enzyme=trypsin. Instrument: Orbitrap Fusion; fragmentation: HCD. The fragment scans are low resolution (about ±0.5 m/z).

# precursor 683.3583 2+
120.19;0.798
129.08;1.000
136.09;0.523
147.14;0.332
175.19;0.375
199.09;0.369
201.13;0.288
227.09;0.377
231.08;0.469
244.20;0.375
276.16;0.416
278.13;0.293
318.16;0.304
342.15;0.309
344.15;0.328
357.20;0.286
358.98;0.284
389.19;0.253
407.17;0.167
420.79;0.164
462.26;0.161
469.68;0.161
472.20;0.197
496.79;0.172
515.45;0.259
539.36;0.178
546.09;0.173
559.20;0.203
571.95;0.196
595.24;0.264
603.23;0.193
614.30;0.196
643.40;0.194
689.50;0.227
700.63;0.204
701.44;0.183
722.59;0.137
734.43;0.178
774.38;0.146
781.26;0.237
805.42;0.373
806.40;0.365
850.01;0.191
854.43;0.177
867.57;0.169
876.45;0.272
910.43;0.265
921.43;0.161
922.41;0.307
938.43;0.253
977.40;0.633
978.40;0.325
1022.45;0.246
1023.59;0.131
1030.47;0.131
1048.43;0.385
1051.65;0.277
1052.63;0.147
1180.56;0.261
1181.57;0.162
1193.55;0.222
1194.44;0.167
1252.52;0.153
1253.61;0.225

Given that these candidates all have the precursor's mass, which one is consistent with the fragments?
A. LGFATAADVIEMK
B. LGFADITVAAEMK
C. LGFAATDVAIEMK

A

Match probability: 0.99
Explained peaks: immonium F = 120.19; y1-H2O+ = 129.08; y1+ = 147.14; y2+ = 278.13; b3+ = 318.16; b4+ = 389.19; y3+ = 407.17; a5+ = 462.26; b5-H2O+ = 472.20; b7-H2O+ = 614.30; y6+ = 734.43; y7+ = 805.42; y8+ = 876.45; y9+ = 977.40; y9+ isotope = 978.40; y10-H2O+ = 1030.47; y10+ = 1048.43; y12+ = 1252.52